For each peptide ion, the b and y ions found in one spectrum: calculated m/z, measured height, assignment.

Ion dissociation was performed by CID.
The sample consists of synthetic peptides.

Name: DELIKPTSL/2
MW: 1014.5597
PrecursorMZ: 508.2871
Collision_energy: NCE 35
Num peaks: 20
219.13 5 y2
245.08 46 b2
273.17 1 y5^2
300.17 1 b5^2
320.18 1 y3
348.70 1 b6^2
358.16 54 b3
386.25 11 y7^2
399.22 1 b7^2
417.23 13 y4
442.74 9 b8^2
471.24 63 b4
545.33 100 y5
599.34 3 b5
658.41 67 y6
696.39 1 b6
771.50 46 y7
797.44 7 b7
884.47 9 b8
900.54 1 y8

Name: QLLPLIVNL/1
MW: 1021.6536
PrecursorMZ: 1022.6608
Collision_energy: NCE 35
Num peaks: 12
345.21 1 y3
355.23 5 b3
452.29 5 b4
458.30 2 y4
565.37 17 b5
571.38 1 y5
668.43 100 y6
678.45 34 b6
777.52 43 b7
781.52 23 y7
891.57 33 b8
894.60 1 y8

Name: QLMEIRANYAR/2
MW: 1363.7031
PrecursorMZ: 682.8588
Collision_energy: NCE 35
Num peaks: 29
242.15 4 b2
246.16 2 y2
297.65 1 y5^2
373.19 4 b3
375.70 2 y6^2
386.21 1 b6^2
409.22 7 y3
421.73 1 b7^2
432.25 100 y7^2
478.75 1 b8^2
496.77 3 y8^2
502.23 6 b4
523.26 13 y4
560.28 2 b9^2
562.29 10 y9^2
594.30 41 y5
595.80 15 b10^2
615.32 3 b5
618.83 12 y10^2
750.40 3 y6
771.42 8 b6
842.46 4 b7
863.48 14 y7
956.50 6 b8
992.53 3 y8
1119.56 7 b9
1123.57 4 y9
1190.60 48 b10
1236.65 2 y10

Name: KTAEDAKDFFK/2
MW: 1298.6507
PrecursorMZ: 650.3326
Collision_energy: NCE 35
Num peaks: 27
230.15 3 b2
273.13 1 b5^2
294.18 9 y2
301.19 1 b3
372.70 1 b7^2
378.21 2 y6^2
430.21 6 b8^2
430.23 6 b4
441.25 50 y3
500.24 3 y8^2
503.75 6 b9^2
535.76 19 y9^2
545.26 23 b5
556.28 20 y4
577.28 37 b10^2
586.29 100 y10^2
616.29 11 b6
684.37 8 y5
744.39 14 b7
755.41 29 y6
859.42 27 b8
870.44 23 y7
999.48 10 y8
1006.48 10 b9
1070.52 30 y9
1153.55 40 b10
1171.56 46 y10

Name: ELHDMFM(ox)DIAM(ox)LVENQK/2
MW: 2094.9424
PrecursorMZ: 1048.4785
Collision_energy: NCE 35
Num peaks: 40
380.19 6 b3
389.21 18 y3
495.22 9 b4
518.20 50 b8^2
518.26 50 y4
531.29 1 y9^2
574.74 1 b9^2
588.80 1 y10^2
610.26 3 b10^2
617.33 30 y5
626.26 14 b5
662.32 1 y11^2
683.78 2 b11^2
730.41 26 y6
740.32 2 b12^2
773.33 18 b6
801.37 2 y13^2
854.38 4 b14^2
858.89 4 y14^2
877.44 32 y7
911.40 5 b15^2
920.36 18 b7
927.42 100 y15^2
948.48 48 y8
975.43 25 b16^2
1035.39 20 b8
1061.57 28 y9
1148.48 31 b9
1176.59 22 y10
1219.51 22 b10
1323.63 20 y11
1366.55 13 b11
1470.70 22 y12
1479.63 16 b12
1578.70 32 b13
1601.74 12 y13
1707.74 10 b14
1716.76 13 y14
1821.79 3 b15
1853.82 5 y15

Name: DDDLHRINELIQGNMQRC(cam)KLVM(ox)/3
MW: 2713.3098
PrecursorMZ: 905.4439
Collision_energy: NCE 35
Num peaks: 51
265.12 2 y2
346.09 4 b3
378.21 3 y3
433.21 3 b7^2
459.17 3 b4
475.75 3 y7^2
490.23 7 b8^2
506.30 4 y4
541.27 9 y8^2
554.75 41 b9^2
596.23 7 b5
598.29 8 y9^2
611.30 49 b10^2
666.33 8 y5
667.84 23 b11^2
690.83 8 y11^2
731.87 24 b12^2
747.37 11 y12^2
752.33 12 b6
760.38 14 b13^2
803.91 15 y13^2
817.40 100 b14^2
822.43 46 y6
865.42 17 b7
868.44 24 y14^2
882.92 28 b15^2
925.46 5 y15^2
946.95 10 b16^2
950.49 11 y7
979.46 10 b8
982.00 7 y16^2
1025.00 17 b17^2
1081.53 8 y8
1105.02 11 b18^2
1108.50 14 b9
1128.58 6 y18^2
1169.06 73 b19^2
1195.57 8 y9
1221.59 15 b10
1225.60 38 b20^2
1242.64 1 y20^2
1252.60 15 y10
1275.14 15 b21^2
1334.67 15 b11
1380.65 7 y11
1462.73 5 b12
1493.74 3 y12
1519.75 1 b13
1606.82 1 y13
1633.79 2 b14
1764.83 1 b15

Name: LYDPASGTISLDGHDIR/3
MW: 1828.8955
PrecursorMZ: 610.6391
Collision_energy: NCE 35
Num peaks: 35
175.12 1 y1
202.12 1 y3^2
277.15 8 b2
288.20 3 y2
299.16 1 y5^2
356.67 1 y6^2
392.18 12 b3
403.23 1 y3
413.21 1 y7^2
456.73 1 y8^2
489.23 1 b4
513.27 1 y9^2
540.29 1 y4
560.27 1 b5
563.80 1 y10^2
592.31 5 y11^2
597.31 1 y5
635.82 2 y12^2
647.30 1 b6
671.34 2 y13^2
704.33 1 b7
712.34 1 y6
719.87 58 y14^2
771.86 5 b15^2
777.38 100 y15^2
805.37 1 b8
825.42 1 y7
828.40 1 b16^2
858.91 9 y16^2
912.45 1 y8
1005.49 1 b10
1025.54 1 y9
1118.57 1 b11
1183.61 1 y11
1233.60 1 b12

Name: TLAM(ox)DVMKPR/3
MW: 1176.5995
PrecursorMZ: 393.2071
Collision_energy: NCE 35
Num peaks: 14
175.12 1 y1
215.14 16 b2
266.16 1 y4^2
272.17 1 y2
286.18 2 b3
400.27 1 y3
446.72 6 y7^2
453.72 1 b8^2
482.24 100 y8^2
502.25 1 b9^2
538.78 5 y9^2
548.24 1 b5
630.38 1 y5
647.31 1 b6

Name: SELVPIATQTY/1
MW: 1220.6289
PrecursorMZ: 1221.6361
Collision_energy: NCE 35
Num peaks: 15
411.19 1 y3
429.23 2 b4
512.24 2 y4
526.29 1 b5
583.27 4 y5
639.37 5 b6
696.36 1 y6
710.41 9 b7
793.41 100 y7
811.46 7 b8
892.48 7 y8
939.51 13 b9
1005.56 4 y9
1040.56 20 b10
1134.60 1 y10

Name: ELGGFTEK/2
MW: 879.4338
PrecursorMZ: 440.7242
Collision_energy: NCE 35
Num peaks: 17
147.11 15 y1
243.13 7 b2
262.64 1 y4^2
276.16 21 y2
291.15 1 y5^2
300.16 1 b3
319.66 30 y6^2
357.18 2 b4
376.20 25 y7^2
377.20 100 y3
504.25 1 b5
524.27 52 y4
581.29 17 y5
605.29 8 b6
638.31 84 y6
734.34 5 b7
751.40 12 y7

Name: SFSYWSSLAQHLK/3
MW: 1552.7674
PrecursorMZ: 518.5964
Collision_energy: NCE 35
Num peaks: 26
199.13 1 y3^2
235.11 9 b2
260.20 1 y2
263.16 1 y4^2
298.68 1 y5^2
322.14 1 b3
355.22 1 y6^2
397.26 1 y3
398.74 1 y7^2
442.25 1 y8^2
485.20 1 b4
525.31 1 y4
535.29 5 y9^2
596.35 1 y5
616.82 6 y10^2
647.80 1 b11^2
660.34 100 y11^2
709.44 1 y6
733.88 1 y12^2
758.31 1 b6
796.47 1 y7
845.35 1 b7
883.50 1 y8
958.43 1 b8
1029.47 1 b9
1069.58 1 y9